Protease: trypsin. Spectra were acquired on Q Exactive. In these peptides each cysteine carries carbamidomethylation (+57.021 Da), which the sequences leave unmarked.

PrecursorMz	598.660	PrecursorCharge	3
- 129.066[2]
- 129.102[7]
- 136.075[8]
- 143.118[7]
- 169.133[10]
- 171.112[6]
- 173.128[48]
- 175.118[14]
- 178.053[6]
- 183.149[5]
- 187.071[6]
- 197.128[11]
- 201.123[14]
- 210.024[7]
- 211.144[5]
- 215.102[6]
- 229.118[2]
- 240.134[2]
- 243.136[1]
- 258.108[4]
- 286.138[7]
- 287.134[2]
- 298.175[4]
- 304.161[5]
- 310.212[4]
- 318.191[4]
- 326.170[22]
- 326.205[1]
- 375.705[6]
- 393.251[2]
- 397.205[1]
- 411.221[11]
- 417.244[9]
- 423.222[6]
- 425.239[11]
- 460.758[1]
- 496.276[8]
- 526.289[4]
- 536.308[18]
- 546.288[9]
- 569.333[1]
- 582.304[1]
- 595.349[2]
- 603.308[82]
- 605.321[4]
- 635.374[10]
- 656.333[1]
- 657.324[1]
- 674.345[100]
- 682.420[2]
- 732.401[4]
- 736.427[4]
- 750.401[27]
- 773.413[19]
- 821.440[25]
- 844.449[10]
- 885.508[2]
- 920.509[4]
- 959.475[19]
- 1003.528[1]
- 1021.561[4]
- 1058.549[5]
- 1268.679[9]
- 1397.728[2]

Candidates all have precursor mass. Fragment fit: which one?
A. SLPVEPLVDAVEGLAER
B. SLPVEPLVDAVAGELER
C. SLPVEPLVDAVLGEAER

B, sequence SLPVEPLVDAVAGELER. Matching b and y ions: 14 for A, 17 for B and 14 for C.

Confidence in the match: 99%
Peak labels: 129.066: internal AG, 143.118: internal AV-CO, 169.133: internal PV-CO, 171.112: internal AV, 173.128: a2, 175.118: y1, 183.149: internal LP-CO, 187.071: internal DA, 197.128: internal PV, 201.123: b2, 211.144: internal LP, 215.102: internal VD, 229.118: internal VE, 243.136: internal EL, 258.108: internal AGE, 286.138: internal VDA, 287.134: y2-NH3, 298.175: b3, 304.161: y2, 310.212: internal LPV, 326.170: internal PVE, 417.244: y3, 423.222: internal PVEP, 425.239: internal PLVD, 496.276: internal PLVDA, 526.289: b5, 536.308: internal PVEPL, 546.288: y4, 603.308: y5, 605.321: b6-H2O, 635.374: internal PVEPLV, 656.333: y6-H2O, 657.324: y6-NH3, 674.345: y6, 736.427: b7, 773.413: y7, 844.449: y8, 959.475: y9, 1021.561: b10, 1058.549: y10, 1268.679: y12, 1397.728: y13